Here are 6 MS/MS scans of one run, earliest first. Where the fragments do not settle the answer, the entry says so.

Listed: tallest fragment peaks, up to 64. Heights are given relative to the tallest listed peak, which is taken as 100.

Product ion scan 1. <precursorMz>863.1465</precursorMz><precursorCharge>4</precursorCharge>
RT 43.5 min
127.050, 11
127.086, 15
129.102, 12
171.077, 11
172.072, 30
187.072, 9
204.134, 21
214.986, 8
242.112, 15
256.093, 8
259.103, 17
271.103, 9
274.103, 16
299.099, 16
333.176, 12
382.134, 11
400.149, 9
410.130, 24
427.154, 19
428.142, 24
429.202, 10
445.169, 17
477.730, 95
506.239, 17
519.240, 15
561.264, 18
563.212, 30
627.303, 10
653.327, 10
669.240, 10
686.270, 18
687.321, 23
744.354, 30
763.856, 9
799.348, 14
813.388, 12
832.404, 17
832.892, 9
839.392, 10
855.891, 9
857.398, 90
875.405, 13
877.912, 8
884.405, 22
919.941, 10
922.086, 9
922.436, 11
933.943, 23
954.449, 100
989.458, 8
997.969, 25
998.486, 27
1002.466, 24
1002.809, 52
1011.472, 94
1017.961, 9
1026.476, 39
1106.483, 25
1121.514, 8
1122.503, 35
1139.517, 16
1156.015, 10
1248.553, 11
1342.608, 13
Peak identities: y2 204.134 | y3 333.176 | y5 519.240 | y7 687.321 | y8 744.354 | y9 857.398 | y9 2+ 429.202 | y10 954.449 | y10 2+ 477.730 | y11 1011.472 | y11 2+ 506.239 | y12 1139.517 | y18 2+ 832.404 | y33 3+ 1002.466 | b2 172.072 | b3 259.103 | b5 445.169 | b8 686.270 | b25 2+ 1106.483 | b26 2+ 1156.015 | b28 2+ 1248.553 | y1-H2O 129.102 | y9-H2O 839.392 | y12-H2O 1121.514 | y12-NH3 1122.503 | y12-H2O 2+ 561.264 | b4-NH3 299.099 | b5-H2O 427.154 | b5-NH3 428.142 | b8-NH3 669.240 | int(P(+15.99)G) 171.077 | int(GE) 187.072 | int(P(+15.99)GA) 242.112 | int(SGE-H2O) 256.093 | int(SGE) 274.103 | y33 3+ M+1 1002.809
Hits:
- GNSGEP(+15.99)GAP(+15.99)GSKGDTGAKGEP(+15.99)GPTGVQGPP(+15.99)GPAGEEGK, 0.35

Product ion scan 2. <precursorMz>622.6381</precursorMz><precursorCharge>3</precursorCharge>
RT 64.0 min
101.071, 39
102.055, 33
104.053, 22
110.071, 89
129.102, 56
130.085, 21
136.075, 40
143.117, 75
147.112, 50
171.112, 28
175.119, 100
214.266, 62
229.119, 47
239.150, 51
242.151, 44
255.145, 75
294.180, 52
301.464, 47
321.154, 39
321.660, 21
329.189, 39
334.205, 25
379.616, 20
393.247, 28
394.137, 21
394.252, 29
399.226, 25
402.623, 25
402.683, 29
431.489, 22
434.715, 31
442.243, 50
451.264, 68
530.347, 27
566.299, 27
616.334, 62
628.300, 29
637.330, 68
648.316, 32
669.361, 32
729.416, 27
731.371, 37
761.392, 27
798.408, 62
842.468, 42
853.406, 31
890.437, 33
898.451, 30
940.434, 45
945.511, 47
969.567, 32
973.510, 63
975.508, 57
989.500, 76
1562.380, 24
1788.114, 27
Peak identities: y1 175.119 | y3 451.264 | y4 566.299 | y5 637.330 | y7 853.406 | y8 940.434 | b2 171.112 | b4 442.243 | b6 669.361 | b7 798.408 | y2-NH3 321.154 | a2 143.117 | immonium Q 101.071 | immonium E 102.055 | immonium Y 136.075
Hits:
- AVDRLNEQSSEAN(+0.98)LYR, 0.99
Calculated monoisotopic mass: 1864.8915 Da

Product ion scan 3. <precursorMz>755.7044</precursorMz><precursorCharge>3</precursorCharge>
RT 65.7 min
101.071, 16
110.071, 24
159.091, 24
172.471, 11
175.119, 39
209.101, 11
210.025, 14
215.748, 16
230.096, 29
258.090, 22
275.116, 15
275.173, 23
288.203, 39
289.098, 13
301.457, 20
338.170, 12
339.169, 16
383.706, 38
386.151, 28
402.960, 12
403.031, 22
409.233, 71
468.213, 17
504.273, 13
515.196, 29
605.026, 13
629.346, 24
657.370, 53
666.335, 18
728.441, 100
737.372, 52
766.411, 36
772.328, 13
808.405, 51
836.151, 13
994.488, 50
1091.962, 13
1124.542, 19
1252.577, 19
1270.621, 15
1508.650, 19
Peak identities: y1 175.119 | y3 409.233 | y5 666.335 | y6 737.372 | y7 808.405 | y8 994.488 | y12 1508.650 | b7 657.370 | b12 1270.621 | b11-NH3 1124.542 | int(PC(+57.02)-CO) 230.096 | int(PC(+57.02)) 258.090 | int(C(+57.02)Q) 289.098 | int(PC(+57.02)Q) 386.151 | int(PC(+57.02)QE) 515.196 | immonium Q 101.071 | immonium H 110.071 | immonium W 159.091
Hits:
- RATTVAGVPC(+57.02)QEWAAQEPHR at M+1, 0.90
Calculated monoisotopic mass: 2263.0916 Da

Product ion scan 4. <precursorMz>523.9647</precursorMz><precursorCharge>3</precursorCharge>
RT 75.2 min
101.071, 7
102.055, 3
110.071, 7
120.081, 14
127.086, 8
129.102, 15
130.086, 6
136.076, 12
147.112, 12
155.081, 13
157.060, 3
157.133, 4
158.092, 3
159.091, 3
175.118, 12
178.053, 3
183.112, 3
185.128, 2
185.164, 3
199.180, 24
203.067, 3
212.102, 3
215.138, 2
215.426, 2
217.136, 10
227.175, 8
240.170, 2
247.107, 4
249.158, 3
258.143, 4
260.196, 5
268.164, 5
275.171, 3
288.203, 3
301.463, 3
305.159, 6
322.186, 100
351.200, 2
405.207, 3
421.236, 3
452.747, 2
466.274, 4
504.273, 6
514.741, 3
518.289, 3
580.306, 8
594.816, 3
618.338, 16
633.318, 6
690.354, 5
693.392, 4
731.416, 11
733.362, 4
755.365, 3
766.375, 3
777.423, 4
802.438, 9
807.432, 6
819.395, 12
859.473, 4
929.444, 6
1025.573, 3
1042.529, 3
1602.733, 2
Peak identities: y1 147.112 | y2 260.196 | y9 1025.573 | y10 2+ 594.816 | b2 155.081 | b3 268.164 | y1-H2O 129.102 | y1-NH3 130.086 | a2 127.086 | a3 240.170 | immonium Q 101.071 | immonium Y 136.076
Hits:
- GPLLYTARPPQDLK at M+1, 0.90
Calculated monoisotopic mass: 1567.8722 Da

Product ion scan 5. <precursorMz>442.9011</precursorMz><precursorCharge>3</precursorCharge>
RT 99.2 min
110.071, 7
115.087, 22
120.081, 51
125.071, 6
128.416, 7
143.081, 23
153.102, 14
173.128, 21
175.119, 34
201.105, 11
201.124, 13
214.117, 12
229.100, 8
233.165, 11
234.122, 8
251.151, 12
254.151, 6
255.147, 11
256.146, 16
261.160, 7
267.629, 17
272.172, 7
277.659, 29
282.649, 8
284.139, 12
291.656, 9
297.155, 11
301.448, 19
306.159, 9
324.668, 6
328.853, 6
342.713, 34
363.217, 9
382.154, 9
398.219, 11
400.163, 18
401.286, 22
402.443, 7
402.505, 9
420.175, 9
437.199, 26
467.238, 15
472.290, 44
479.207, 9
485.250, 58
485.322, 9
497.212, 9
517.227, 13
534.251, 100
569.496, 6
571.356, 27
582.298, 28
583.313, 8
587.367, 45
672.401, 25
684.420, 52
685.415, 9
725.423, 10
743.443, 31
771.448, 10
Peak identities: y1 175.119 | y2 306.159 | y3 437.199 | y4 534.251 | y4 2+ 267.629 | b2 251.151 | b3 398.219 | b4 485.250 | b5 582.298 | b5 2+ 291.656 | y3-NH3 420.175 | y4-NH3 517.227 | b4-H2O 467.238 | b4-H2O 2+ 234.122 | b5-H2O 2+ 282.649 | immonium H 110.071 | immonium F 120.081
Hits:
- IHFSPPLPMMR at M+1, 0.99
Calculated monoisotopic mass: 1324.6784 Da

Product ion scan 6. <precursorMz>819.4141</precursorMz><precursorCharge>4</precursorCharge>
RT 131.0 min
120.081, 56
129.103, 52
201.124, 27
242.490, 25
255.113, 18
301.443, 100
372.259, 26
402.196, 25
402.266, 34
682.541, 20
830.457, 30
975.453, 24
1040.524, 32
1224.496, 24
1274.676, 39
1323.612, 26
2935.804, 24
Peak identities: y3 372.259 | y7 830.457 | y11 1274.676 | y20 2+ 1040.524 | y1-H2O 129.103 | b11-H2O 975.453 | immonium F 120.081
Hits:
- KAPGFGGFGSSTVSGSSTAAMITETIIETDKPK at M+2, 0.60

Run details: The sample is from Sus scrofa domesticus. Protease used: trypsin. The measurements used Q Exactive HF as the mass spectrometer and HCD for fragmentation.